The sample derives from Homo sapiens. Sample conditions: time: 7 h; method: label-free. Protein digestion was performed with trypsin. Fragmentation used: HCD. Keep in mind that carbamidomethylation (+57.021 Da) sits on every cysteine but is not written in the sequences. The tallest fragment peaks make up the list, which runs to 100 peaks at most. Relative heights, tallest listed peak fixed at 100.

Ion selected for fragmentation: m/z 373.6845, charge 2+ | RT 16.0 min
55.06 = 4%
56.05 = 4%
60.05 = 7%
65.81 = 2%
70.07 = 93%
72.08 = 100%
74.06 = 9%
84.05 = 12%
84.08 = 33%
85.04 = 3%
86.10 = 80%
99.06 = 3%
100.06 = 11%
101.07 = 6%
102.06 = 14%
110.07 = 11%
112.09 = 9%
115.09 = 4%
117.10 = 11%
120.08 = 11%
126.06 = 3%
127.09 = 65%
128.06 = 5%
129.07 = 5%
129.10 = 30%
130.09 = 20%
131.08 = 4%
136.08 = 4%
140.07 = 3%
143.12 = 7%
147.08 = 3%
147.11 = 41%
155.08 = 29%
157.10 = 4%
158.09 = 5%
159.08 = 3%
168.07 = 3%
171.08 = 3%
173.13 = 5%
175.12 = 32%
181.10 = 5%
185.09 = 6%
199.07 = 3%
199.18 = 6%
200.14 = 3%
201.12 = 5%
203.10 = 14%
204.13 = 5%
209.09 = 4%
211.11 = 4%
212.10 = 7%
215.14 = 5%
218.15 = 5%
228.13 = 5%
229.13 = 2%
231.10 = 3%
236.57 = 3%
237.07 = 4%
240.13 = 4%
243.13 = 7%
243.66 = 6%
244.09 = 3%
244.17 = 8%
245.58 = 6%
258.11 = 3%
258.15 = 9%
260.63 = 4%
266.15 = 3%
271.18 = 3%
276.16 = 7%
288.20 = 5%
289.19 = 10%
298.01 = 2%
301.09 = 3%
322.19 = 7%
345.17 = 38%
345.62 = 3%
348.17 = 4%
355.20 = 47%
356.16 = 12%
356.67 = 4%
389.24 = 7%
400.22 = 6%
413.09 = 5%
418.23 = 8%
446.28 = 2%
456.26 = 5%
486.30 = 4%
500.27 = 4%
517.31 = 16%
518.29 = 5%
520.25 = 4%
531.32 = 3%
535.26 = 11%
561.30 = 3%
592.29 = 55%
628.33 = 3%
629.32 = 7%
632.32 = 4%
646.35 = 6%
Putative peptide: GPGCSLR [probable, 85%]
Modifications: only the fixed ones
Bond coverage: 5 of 6
From protein: Exosome complex component RRP46 (EXOSC5, Q9NQT4)
Residues: 23-29
Protein's organism: Homo sapiens
Neutral mass: 745.354 Da
Peak assignments:
- 60.05: imm S
- 70.07: imm P
- 86.10: imm L/I
- 112.09: imm R-NH3
- 127.09: a2
- 155.08: b2
- 158.09: y1-NH3
- 175.12: y1
- 212.10: b3
- 271.18: y2-NH3
- 288.20: y2
- 345.17: y6 2+
- 535.26: y4
- 592.29: y5